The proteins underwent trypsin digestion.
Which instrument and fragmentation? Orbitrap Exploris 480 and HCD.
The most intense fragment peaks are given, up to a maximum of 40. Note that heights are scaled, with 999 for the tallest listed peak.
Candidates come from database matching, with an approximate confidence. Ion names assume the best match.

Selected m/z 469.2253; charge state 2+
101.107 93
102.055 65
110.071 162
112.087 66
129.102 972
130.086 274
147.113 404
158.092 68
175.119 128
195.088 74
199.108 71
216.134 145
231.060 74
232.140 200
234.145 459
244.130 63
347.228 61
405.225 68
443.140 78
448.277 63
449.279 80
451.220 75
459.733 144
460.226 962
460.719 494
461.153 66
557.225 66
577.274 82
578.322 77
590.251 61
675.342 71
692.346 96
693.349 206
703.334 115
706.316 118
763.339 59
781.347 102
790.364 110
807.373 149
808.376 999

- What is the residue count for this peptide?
  Number of residues: 7.

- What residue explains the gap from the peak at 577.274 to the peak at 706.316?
  The step is 129.042; glutamate (E) has residue mass 129.043 and matches it.

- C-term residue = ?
  That is arginine (R).

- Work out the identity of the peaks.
  102.06 (imm E) | 112.09 (imm R-NH3) | 158.09 (y1-NH3) | 175.12 (y1) | 232.14 (y2) | 460.23 (p-H2O^2) | 460.72 (p-NH3^2) | 577.27 (b4) | 706.32 (b5) | 763.34 (b6) | 781.35 (y6)

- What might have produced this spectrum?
  #1 RQYEEGR (probable, 90%)
Likely also present: KDDETLSK (2+, m/z 468.24): 147.11 (y1) | 234.15 (y2) | 244.13 (b2) | 347.23 (y3) | 448.28 (y4) | 692.35 (y6) | 807.37 (y7)